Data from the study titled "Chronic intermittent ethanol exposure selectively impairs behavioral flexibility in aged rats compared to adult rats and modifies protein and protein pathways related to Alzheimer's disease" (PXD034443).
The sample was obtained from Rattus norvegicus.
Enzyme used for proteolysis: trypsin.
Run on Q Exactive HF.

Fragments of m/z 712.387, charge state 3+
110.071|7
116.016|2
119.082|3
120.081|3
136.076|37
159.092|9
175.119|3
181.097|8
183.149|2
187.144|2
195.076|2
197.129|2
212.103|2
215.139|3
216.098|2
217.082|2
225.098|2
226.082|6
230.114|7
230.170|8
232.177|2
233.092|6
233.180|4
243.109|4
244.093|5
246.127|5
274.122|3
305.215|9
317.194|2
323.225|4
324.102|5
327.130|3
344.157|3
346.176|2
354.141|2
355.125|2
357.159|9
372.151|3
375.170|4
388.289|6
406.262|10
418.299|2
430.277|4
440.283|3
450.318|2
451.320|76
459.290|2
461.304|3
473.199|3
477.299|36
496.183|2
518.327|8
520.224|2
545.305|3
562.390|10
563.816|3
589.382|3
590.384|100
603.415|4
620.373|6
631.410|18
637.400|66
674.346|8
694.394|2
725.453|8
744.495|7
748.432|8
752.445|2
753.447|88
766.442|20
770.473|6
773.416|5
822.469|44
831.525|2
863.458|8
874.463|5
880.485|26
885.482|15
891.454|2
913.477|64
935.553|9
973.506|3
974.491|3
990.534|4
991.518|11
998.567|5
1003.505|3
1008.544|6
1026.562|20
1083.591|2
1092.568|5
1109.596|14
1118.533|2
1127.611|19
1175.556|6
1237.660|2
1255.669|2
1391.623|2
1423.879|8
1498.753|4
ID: (+304.21)-TAIYC(+57.02)LTQNEWK(+304.21)
Match probability: 0.99
Alternatives: none
Mods: a TMTpro tag on the N-terminus, carbamidomethylation on C5 and a TMTpro tag on K12 | Formula: C84[13C]14H153N19[15N]4O27S | Explained intensity: 75% | Cleavages seen: 11 of 11 | Protein: DCN1-like protein (Dcun1d2, A0A0U1RRP2) | Residues: 25-36 | Protein's organism: Rattus norvegicus | Order not shown by the fragments: none
Ions assigned: 451.320 y1, 637.400 y2, 766.442 y3, 880.485 y4, 1008.544 y5, 1109.596 y6, 406.262 b1, 477.299 b2, 590.384 b3, 753.447 b4, 913.477 b5, 1026.562 b6, 1127.611 b7, 1255.669 b8, 1498.753 b10, 620.373 y2-NH3, 748.432 y3-H2O, 863.458 y4-NH3, 990.534 y5-H2O, 991.518 y5-NH3, 1092.568 y6-NH3, 459.290 b2-H2O, 1237.660 b8-H2O, 562.390 a3, 725.453 a4, 885.482 a5, 998.567 a6, 187.144 int. LT-CO, 197.129 int. LT-H2O, 212.103 int. TQ-H2O, 215.139 int. LT, 216.098 int. NE-CO, 226.082 int. NE-H2O, 230.114 int. TQ, 243.109 int. QN, 244.093 int. NE, 246.127 int. C(+57.02)L-CO, 274.122 int. C(+57.02)L, 324.102 int. YC(+57.02), 344.157 int. TQN, 354.141 int. QNE-H2O, 357.159 int. C(+57.02)LT-H2O, 372.151 int. QNE, 375.170 int. C(+57.02)LT, 473.199 int. TQNE, 136.076 imm. Y, 159.092 imm. W, 305.215 whole tag